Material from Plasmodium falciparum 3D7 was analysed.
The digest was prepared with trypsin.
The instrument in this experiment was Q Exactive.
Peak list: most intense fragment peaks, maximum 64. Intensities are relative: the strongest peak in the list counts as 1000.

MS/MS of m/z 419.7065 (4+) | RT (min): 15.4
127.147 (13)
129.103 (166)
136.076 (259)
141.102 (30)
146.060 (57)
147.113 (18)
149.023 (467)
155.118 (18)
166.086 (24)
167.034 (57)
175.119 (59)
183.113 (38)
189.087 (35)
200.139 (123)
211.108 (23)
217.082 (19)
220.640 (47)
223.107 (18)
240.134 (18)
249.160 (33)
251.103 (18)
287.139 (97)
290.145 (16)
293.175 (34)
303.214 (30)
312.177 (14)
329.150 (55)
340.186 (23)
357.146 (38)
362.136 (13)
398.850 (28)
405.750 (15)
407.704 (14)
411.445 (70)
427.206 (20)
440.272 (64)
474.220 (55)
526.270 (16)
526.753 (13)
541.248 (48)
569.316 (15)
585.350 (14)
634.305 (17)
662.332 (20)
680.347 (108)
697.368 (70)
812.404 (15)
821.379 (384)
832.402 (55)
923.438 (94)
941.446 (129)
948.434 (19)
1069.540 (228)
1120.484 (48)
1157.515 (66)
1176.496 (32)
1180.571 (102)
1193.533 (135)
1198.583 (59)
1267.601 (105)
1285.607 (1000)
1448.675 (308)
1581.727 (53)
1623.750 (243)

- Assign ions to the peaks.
  147.113: y1 | 303.214: y2 | 440.272: y3 | 220.640: y3++ | 569.316: y4 | 697.368: y5 | 812.404: y6 | 941.446: y7 | 1069.540: y8 | 1198.583: y9 | 1285.607: y10 | 1448.675: y11 | 129.103: y1-H2O | 680.347: y5-NH3 | 340.186: y5-H2O++ | 923.438: y7-H2O | 526.270: y8-H2O++ | 1180.571: y9-H2O | 1267.601: y10-H2O | 634.305: y10-H2O++ | 211.108: b2-NH3 | 200.139: a2 | 189.087: int SE-CO | 217.082: int SE | 223.107: int YS-CO | 251.103: int YS | 474.220: int SEKE | 136.076: immonium Y

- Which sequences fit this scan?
  NLYSEKEDQEHRK
Confidence: 99%

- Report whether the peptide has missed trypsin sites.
  n = 2; after K6 and R12.

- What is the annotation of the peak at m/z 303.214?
  The peak at m/z 303.214 is the ion y2, which here means the last 2 residues (RK), charge 1+.

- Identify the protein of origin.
  2-oxoisovalerate dehydrogenase subunit alpha (PF3D7_1312600, Q8IEJ6), residues 355 to 367.

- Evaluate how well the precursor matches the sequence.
  By calculation the m/z is 419.7063, which means an error of +0.4 ppm.